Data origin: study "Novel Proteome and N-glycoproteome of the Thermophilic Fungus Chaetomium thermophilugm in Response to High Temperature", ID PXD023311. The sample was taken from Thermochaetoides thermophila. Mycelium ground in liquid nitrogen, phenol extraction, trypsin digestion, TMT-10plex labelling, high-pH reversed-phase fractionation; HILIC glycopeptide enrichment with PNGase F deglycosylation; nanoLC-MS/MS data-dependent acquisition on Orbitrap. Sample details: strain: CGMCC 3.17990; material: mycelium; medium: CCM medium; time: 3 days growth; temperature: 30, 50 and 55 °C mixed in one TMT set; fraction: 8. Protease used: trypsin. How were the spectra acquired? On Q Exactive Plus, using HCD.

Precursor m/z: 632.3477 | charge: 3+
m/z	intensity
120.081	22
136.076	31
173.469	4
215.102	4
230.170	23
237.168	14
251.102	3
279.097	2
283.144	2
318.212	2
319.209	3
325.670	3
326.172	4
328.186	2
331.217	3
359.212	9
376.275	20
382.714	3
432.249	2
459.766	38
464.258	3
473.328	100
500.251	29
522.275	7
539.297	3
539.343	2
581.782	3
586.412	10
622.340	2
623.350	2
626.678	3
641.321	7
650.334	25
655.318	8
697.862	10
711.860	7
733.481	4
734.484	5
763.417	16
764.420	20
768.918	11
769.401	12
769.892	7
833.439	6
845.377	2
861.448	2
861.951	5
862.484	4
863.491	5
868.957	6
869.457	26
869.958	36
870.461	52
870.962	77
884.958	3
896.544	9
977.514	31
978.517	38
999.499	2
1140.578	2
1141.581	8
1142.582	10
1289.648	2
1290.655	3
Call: (+229.16)-EYQIVDYFLPK(+229.16) with a sodium ion in place of a proton (+21.982 Da); the site is not settled (0.90)
Protein's organism: Chaetomium thermophilum | Observed mass: 1894.021 Da
Interpreted peaks:
m/z 376.275: y1 +K(+229.16)
m/z 473.328: y2 +P
m/z 237.168: y2 2+
m/z 586.412: y3 +L
m/z 733.481: y4 +F
m/z 896.544: y5 +Y
m/z 623.350: y8 2+ +IVD(+21.98)
m/z 768.918: y10 2+ +YQ
m/z 359.212: b1 +(+229.16)-E
m/z 522.275: b2 +Y
m/z 650.334: b3 +Q
m/z 763.417: b4 +I
m/z 862.484: b5 +V
m/z 999.499: b6 +D(+21.98)
m/z 331.217: a1
m/z 622.340: a3
m/z 626.678: prec-NH3 3+
m/z 120.081: Imm-F
m/z 136.076: Imm-Y
m/z 230.170: cleaved tag